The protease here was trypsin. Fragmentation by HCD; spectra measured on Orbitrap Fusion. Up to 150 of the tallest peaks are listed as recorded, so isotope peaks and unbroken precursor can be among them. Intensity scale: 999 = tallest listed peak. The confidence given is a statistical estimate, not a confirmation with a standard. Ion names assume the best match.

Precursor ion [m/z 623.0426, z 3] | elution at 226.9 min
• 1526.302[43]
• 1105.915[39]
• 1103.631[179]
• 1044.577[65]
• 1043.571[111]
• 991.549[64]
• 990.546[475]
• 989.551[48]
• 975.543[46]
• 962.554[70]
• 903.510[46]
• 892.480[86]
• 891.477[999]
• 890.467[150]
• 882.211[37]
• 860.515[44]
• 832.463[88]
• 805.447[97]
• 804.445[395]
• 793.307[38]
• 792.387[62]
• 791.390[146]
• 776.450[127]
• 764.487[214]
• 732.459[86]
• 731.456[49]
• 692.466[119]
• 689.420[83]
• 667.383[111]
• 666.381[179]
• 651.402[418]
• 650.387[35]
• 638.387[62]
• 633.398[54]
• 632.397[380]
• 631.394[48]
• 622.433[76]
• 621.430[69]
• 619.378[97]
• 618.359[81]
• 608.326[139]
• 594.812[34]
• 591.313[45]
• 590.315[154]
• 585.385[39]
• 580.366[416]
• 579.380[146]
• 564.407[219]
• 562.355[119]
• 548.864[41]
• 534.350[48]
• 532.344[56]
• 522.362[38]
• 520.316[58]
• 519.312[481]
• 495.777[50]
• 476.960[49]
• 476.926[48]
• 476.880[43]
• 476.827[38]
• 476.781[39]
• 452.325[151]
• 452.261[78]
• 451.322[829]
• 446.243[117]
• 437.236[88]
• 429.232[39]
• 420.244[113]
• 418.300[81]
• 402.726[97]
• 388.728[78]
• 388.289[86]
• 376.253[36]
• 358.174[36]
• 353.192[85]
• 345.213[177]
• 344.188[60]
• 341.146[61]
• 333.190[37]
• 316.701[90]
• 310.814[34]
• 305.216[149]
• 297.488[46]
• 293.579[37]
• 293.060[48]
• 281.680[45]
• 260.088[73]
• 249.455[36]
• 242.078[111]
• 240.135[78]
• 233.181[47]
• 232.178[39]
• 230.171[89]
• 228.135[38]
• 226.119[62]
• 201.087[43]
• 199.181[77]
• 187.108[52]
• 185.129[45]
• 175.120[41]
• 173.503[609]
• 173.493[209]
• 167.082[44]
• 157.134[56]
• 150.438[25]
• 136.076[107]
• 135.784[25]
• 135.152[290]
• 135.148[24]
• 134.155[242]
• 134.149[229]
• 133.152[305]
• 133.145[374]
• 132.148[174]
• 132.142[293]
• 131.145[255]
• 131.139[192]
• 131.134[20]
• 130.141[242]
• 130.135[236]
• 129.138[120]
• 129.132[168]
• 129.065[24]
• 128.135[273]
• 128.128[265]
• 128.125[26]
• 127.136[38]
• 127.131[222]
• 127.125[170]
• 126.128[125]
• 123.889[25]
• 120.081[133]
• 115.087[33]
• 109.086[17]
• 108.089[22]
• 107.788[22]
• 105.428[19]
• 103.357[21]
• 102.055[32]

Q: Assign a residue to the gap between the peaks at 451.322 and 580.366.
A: The residue matching the gap of 129.044 is glutamate (E), residue mass 129.043.

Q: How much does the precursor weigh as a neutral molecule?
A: Neutral mass = 3 × (m/z − 1.00728) = 1866.106 Da.

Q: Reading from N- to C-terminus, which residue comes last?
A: Lysine, K.

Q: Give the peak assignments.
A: 451.322 is y1 +K[TMTpro]; 580.366 is y2 +E; 651.402 is y3 +A; 764.487 is y4 +L; 618.359 is y9 2+; 420.244 is b1 +[TMTpro]-D; 519.312 is b2 +V; 632.397 is b3 +I; 689.420 is b4 +G; 776.450 is b5 +S; 891.477 is b6 +D; 990.546 is b7 +V; 1103.631 is b8 +L; 562.355 is y2-H2O; 281.680 is y2-H2O 2+; 962.554 is a7; 157.134 is LA-CO internal; 185.129 is LA internal; 201.087 is AE internal; 242.078 is GSD-H2O internal; 260.088 is GSD internal; 102.055 is imm E; 305.216 is intact tag; 126.128 is reporter; 127.125 is reporter; 127.131 is reporter; 127.136 is reporter; 128.125 is reporter; 128.128 is reporter; 128.135 is reporter; 129.132 is reporter; 129.138 is reporter; 130.135 is reporter; 130.141 is reporter; 131.134 is reporter; 131.139 is reporter; 131.145 is reporter; 132.142 is reporter; 132.148 is reporter; 133.145 is reporter; 133.152 is reporter; 134.149 is reporter; 134.155 is reporter; 135.148 is reporter; 135.152 is reporter; 452.325 is y1 13C; 520.316 is b2 13C; 633.398 is b3 13C; 892.480 is b6 13C; 991.549 is b7 13C

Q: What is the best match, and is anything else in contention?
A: [TMTpro]-DVIGSDVLLAEK[TMTpro], 0.99

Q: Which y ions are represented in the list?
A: y1, y2, y3, y4 and y9.

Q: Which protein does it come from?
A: TBC1 domain family member 25 (Tbc1d25, A1A5B6), residues 197 to 208.

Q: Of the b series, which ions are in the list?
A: b1, b2, b3, b4, b5, b6, b7 and b8.